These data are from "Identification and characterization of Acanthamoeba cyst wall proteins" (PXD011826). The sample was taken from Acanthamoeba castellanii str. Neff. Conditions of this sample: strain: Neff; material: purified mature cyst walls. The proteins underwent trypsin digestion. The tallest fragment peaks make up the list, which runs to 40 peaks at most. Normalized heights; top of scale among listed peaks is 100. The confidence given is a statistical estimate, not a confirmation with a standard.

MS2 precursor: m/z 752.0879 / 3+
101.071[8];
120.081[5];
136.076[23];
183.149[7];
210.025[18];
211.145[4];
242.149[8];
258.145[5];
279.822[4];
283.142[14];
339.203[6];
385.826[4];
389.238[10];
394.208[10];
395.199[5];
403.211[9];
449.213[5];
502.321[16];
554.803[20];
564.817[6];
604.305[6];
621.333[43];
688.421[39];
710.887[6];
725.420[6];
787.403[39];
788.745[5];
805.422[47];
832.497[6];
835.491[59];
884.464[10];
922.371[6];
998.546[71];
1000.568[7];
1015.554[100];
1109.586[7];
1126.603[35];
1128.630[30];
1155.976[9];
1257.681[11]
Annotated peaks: 101.071 [Imm-Q] | 120.081 [Imm-F] | 136.076 [Imm-Y] | 183.149 [a2] | 211.145 [b2] | 242.149 [internal-LQ] | 258.145 [y2-H2O] | 339.203 [b4] | 389.238 [y3] | 502.321 [y4] | 554.803 [y9-H2O 2+] | 604.305 [b7-NH3] | 621.333 [b7] | 688.421 [y6] | 725.420 [y12 2+] | 787.403 [b9-H2O] | 805.422 [b9] | 835.491 [y7] | 884.464 [b10-H2O] | 998.546 [y8] | 1015.554 [b11] | 1109.586 [y9-NH3] | 1126.603 [y9] | 1128.630 [b12]
Call: LPGAPGQPSPLLQYFSVLLEK (prob. 0.95)
Formula: C107H168N24O29
Calculated monoisotopic mass: 2253.2409 Da
Precursor error: +0.4 ppm
Share of listed intensity explained: 83%
Backbone bonds with an ion: 11 of 20
Protein: Clathrin heavy chain (ACA1_167070, L8H0U7)
Protein positions: 402-422
Precursor neutral mass: 2253.242 Da
Order not shown by the fragments: L1-P2, G3-A4, P5-Q7, P8-S9, P10-L11, S16-V17, L19-K21